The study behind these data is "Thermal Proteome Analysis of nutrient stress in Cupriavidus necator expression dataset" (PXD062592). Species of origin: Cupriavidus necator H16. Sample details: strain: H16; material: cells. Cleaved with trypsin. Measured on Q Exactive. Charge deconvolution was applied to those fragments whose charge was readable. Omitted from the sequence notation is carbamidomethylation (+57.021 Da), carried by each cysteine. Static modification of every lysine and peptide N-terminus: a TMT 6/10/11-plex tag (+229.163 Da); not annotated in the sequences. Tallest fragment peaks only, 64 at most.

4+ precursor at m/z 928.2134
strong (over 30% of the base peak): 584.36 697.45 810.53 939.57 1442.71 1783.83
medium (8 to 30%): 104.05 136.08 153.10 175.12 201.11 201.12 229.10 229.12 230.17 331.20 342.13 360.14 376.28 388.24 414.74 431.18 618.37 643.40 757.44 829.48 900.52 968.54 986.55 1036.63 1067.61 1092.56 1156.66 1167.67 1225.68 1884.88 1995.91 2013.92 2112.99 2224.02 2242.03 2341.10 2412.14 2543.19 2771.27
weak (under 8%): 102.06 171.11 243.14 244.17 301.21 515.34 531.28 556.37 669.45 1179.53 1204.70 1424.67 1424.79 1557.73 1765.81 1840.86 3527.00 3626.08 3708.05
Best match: ASPVLLEPMMAVEVETPEDYTGTVMGDLSSRR - very strong
Precursor error: -0.2 ppm
Cleavages seen: 19 of 31
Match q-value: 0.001
Source protein: Elongation factor G (fusA, Q0K611)
Taxon: Cupriavidus necator
Order taken from the database: P3-V4, P17-E18, Y20-D27, L28-R31
Fragment annotation: 175.12 is y1, 618.37 is y5, 1442.71 is y13, 1557.73 is y14, 1783.83 is y16, 1884.88 is y17, 2013.92 is y18, 2112.99 is y19, 2242.03 is y20, 2341.10 is y21, 2412.14 is y22, 2543.19 is y23, 2771.27 is y25, 301.21 is b1, 388.24 is b2, 584.36 is b4, 697.45 is b5, 810.53 is b6, 939.57 is b7, 1036.63 is b8, 1167.67 is b9, 1765.81 is y16-H2O, 1995.91 is y18-H2O, 2224.02 is y20-H2O, 556.37 is a4, 669.45 is a5, 171.11 is internal AV, 201.11 is internal PM-CO, 201.12 is internal TV, 229.10 is internal PM, 229.12 is internal VE, 243.14 is internal LE, 342.13 is internal PED, 360.14 is internal PMM, 431.18 is internal PMMA, 102.06 is imm. E, 104.05 is imm. M, 136.08 is imm. Y, 230.17 is intact tag